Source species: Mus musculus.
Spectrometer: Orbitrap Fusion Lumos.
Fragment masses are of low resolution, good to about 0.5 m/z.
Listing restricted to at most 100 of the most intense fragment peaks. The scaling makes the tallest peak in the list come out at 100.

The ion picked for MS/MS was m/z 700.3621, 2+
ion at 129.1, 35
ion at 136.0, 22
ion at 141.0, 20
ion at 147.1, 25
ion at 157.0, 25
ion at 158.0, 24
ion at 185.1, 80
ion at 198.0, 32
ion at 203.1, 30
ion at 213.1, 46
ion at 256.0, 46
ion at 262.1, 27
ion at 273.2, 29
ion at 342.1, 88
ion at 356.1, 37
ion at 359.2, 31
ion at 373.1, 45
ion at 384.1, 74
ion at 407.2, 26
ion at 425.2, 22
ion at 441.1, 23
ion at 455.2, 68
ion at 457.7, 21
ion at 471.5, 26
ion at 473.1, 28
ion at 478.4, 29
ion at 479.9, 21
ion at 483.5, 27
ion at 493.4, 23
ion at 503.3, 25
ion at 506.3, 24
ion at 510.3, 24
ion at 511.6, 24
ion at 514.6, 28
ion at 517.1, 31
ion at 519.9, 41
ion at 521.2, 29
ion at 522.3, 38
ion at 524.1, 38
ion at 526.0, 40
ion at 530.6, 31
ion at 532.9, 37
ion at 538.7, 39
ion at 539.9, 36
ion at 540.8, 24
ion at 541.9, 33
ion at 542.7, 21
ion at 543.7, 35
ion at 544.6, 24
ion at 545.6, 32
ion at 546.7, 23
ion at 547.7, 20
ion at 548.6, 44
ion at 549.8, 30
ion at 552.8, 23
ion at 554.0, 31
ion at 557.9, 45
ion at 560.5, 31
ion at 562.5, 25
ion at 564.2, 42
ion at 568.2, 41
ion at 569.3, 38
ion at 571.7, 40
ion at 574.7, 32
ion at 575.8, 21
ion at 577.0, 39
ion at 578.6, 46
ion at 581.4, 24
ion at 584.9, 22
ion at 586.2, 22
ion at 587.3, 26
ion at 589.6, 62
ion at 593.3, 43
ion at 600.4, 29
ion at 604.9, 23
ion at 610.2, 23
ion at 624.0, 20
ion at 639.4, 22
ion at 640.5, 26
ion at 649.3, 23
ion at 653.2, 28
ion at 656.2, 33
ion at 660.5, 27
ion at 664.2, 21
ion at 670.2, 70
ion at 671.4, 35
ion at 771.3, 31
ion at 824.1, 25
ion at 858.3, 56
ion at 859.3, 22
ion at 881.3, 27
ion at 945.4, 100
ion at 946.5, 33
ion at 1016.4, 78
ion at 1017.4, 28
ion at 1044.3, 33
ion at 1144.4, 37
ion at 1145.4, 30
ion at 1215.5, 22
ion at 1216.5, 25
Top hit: no confident match